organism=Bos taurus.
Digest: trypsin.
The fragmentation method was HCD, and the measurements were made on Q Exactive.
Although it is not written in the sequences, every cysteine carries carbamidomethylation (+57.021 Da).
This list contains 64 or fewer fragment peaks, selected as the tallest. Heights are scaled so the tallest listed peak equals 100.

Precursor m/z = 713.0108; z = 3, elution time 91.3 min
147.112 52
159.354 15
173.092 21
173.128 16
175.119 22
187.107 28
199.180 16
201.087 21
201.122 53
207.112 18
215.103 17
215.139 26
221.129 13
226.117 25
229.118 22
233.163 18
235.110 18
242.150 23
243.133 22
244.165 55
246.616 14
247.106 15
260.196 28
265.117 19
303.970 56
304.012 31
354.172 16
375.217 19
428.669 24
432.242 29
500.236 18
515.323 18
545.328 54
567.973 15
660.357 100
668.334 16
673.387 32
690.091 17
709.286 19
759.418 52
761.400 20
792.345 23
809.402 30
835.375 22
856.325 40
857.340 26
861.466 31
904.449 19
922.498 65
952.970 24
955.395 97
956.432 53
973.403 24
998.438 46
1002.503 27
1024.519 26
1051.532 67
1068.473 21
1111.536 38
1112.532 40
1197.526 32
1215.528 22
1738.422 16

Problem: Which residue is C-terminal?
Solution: Lysine, i.e. K.

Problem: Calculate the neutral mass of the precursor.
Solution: The neutral mass is 2136.011 Da, from (m/z − 1.00728) × 3.

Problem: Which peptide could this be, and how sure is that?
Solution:
#1 EAEPHYM[Oxidation]VLEYVDLGDLK, 0.99

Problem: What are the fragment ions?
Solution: y1 at 147.11, a2 at 173.09, int VD-CO at 187.11, b2 at 201.09, int DL-CO at 201.12, int VD at 215.10, int LE-CO at 215.14, int DL at 229.12, int LE at 243.13, y2 at 260.20, y3 at 375.22, b7-H2O++ at 428.67, y4 at 432.24, y5 at 545.33, y6 at 660.36, b6-H2O at 709.29, y7 at 759.42, b7-H2O at 856.33, y15++ at 904.45, y8 at 922.50, b8-H2O at 955.40, b8 at 973.40, y9 at 1051.53, b9-H2O at 1068.47, b10-H2O at 1197.53, b10 at 1215.53

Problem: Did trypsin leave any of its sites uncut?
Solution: Count: 0.

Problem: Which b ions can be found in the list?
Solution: b2, b8 and b10.

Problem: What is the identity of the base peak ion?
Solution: At m/z 660.357: y6, corresponding to the last 6 residues (DLGDLK), charge 1+.